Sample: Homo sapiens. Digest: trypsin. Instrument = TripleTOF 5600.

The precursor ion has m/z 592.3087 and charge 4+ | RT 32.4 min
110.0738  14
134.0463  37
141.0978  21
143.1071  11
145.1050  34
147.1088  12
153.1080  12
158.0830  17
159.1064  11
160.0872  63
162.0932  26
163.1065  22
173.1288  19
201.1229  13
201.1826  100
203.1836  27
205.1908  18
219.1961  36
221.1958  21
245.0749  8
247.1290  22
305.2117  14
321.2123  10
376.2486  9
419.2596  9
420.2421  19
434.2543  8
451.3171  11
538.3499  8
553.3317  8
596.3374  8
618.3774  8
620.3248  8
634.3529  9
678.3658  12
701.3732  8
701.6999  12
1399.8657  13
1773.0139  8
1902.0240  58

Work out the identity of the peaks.
- 1902.0240: b8
- 134.0463: y1
- 247.1290: y2
- 420.2421: b1
- 305.2117: intact tag
- 1399.8657: b4
- 678.3658: b9^3+
- 596.3374: b7^3+
- 553.3317: b6^3+

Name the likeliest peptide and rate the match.
(+304.21)-DK(+304.21)K(+304.21)DEEEDMSLD
Est. probability: 0.99
Runners-up: -

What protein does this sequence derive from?
Proteasomal ubiquitin receptor ADRM1 (ADRM1, Q16186), residues 396 to 407.

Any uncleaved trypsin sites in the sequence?
2, namely after K2 and K3.